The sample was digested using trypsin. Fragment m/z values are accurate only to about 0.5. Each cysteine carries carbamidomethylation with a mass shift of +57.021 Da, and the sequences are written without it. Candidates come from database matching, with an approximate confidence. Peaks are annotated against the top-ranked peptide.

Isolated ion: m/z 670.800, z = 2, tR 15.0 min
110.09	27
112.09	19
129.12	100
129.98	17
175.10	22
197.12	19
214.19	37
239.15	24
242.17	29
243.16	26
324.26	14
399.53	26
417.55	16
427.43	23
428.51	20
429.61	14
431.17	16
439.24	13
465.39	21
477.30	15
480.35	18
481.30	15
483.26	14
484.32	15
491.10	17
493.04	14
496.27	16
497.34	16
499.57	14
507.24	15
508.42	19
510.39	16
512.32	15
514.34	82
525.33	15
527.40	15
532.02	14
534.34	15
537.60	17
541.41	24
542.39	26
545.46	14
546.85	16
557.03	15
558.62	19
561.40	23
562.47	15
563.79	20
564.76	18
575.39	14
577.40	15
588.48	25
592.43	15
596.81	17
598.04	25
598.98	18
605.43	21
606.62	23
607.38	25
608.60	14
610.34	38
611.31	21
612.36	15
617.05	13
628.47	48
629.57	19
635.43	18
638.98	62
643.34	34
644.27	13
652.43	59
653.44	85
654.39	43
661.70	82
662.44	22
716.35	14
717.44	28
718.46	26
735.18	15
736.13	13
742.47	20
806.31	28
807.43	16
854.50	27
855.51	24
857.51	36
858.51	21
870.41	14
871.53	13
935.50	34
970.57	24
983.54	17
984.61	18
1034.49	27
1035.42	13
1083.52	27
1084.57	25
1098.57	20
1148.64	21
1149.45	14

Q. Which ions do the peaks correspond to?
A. 175.10 [y1]; 508.42 [y4]; 652.43 [y6]; 870.41 [y8]; 1098.57 [y10]; 542.39 [b5]; 214.19 [y2-H2O]; 324.26 [b3-H2O]; 525.33 [b5-NH3]; 1148.64 [b11-H2O]; 514.34 [a5]; 661.70 [prec-H2O 2+]; 1149.45 [b11-H2O isotope]

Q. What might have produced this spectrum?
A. KNVEAM[Oxidation]SGM[Oxidation]EGR - 0.99